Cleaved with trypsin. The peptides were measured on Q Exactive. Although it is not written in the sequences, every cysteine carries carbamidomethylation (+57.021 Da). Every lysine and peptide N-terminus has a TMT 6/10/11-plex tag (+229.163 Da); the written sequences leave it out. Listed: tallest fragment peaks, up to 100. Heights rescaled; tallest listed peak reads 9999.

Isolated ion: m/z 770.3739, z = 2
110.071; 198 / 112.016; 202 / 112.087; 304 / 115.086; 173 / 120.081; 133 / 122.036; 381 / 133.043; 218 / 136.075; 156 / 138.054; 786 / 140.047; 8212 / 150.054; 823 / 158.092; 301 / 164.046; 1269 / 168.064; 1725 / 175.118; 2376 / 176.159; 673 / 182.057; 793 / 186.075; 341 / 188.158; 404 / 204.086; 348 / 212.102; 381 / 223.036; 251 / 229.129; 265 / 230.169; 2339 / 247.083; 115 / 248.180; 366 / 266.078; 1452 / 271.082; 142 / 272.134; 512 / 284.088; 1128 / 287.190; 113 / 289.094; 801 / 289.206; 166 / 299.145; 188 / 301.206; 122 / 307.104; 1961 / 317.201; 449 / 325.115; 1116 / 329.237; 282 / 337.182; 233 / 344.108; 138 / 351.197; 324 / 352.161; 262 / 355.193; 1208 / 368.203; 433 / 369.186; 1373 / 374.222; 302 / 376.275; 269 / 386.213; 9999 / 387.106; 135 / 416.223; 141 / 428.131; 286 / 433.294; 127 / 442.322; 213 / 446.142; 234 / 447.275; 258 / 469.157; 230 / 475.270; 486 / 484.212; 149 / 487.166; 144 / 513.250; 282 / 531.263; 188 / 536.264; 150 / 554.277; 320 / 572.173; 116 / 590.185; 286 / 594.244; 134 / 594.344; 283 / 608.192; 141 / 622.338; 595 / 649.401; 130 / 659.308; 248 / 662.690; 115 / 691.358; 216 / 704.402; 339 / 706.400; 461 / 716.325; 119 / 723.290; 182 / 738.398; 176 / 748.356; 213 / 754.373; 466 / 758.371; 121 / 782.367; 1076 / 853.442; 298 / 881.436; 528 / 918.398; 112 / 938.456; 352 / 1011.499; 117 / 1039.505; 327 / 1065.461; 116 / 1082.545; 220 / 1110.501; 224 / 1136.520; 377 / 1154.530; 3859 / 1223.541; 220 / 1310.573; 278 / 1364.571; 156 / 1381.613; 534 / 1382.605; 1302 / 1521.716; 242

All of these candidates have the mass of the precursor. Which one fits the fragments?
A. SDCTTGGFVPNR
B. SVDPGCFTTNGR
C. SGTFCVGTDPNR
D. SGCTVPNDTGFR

Answer: C (SGTFCVGTDPNR). How many b and y ions does each candidate match? 5 for A, 3 for B, 15 for C and 4 for D.

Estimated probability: 99%
Fragment assignments: 112.087 R-NH3 immonium; 120.081 F immonium; 133.043 C(cam) immonium; 158.092 y1-NH3+; 175.118 y1+; 230.169 whole tag; 272.134 y2-NH3+; 289.206 a1+; 317.201 b1+; 368.203 y3-H2O+; 369.186 y3-NH3+; 374.222 b2+; 386.213 y3+; 447.275 a3+; 475.270 b3+; 484.212 y4-NH3+; 594.344 a4+; 622.338 b4+; 659.308 y6+; 754.373 a5+; 758.371 y7+; 782.367 b5+; 853.442 a6+; 881.436 b6+; 918.398 y8+; 938.456 b7+; 1039.505 b8+; 1136.520 b9-H2O+; 1154.530 b9+; 1223.541 y11+